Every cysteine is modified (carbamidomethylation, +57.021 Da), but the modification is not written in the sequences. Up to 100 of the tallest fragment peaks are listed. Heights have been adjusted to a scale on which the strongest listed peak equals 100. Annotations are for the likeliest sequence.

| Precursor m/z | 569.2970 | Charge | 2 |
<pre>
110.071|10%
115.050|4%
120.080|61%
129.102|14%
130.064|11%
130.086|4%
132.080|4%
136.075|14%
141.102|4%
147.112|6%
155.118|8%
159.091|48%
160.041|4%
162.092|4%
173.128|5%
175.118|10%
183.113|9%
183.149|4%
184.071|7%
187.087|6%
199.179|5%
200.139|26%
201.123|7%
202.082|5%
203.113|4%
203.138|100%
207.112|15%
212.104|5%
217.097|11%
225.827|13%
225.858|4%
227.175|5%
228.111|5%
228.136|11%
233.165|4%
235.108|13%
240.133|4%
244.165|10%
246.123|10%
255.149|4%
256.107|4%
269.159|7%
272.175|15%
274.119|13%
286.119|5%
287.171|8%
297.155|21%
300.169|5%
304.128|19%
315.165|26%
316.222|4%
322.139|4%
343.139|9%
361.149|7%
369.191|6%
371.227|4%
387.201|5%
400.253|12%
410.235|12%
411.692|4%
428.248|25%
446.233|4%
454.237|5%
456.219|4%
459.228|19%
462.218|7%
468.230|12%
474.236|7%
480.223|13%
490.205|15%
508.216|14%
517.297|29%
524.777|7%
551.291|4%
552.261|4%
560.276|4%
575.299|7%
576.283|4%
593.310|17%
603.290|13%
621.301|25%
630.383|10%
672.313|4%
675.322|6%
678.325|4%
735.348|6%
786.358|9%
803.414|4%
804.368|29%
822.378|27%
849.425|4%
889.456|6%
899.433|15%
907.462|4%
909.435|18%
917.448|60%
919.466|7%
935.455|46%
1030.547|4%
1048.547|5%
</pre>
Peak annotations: {"internal-GG": 115.050, "immonium F": 120.080, "immonium W": 159.091, "internal-SI-CO": 173.128, "internal-SI-H2O": 183.113, "internal-GGS-H2O": 184.071, "internal-IL-CO": 199.179, "internal-SI": 201.123, "internal-GGS": 202.082, "y2": 203.138, "a2": 207.112, "b2-H2O": 217.097, "internal-IL": 227.175, "internal-IGG": 228.136, "b2": 235.108, "internal-SW-CO": 246.123, "internal-SW-H2O": 256.107, "internal-WI-CO": 272.175, "internal-SW": 274.119, "internal-WI": 300.169, "b3-H2O": 304.128, "internal-IGGS": 315.165, "y3": 316.222, "b3": 322.139, "internal-SSW-H2O": 343.139, "internal-SSW": 361.149, "internal-SWI-H2O": 369.191, "internal-GSIL": 371.227, "internal-SWI": 387.201, "internal-SSWI": 474.236, "a4": 480.223, "b4-H2O": 490.205, "b4": 508.216, "y6": 517.297, "a5": 593.310, "b5-H2O": 603.290, "b5": 621.301, "y7": 630.383, "b6": 678.325, "b7": 735.348, "b8-H2O": 804.368, "b8": 822.378, "a9": 907.462, "b9-H2O": 917.448, "b9": 935.455, "b10-H2O": 1030.547, "b10": 1048.547}
Assignment: FSSWIGGSILA
Match probability: 0.99
Elemental formula: C54H80N12O15
Mass error: -6.3 ppm
Intensity explained: 64%
Bond coverage: 9 of 10
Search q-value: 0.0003
Source protein: Actin-like protein 6A (ACTL6A, O96019)
Protein's organism: Homo sapiens
Measured neutral mass: 1136.579 Da
Termini: one end was not made by the enzyme

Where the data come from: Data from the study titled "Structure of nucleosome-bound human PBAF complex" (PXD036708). The material is from Homo sapiens. Sample details: strain: Expi293F; material: purified recombinant PBAF complex bound to acetylated nucleosome; treatment: DSS cross-linking with ADP-BeF3. The enzyme used for digestion was trypsin. Which instrument and fragmentation? Q Exactive and HCD.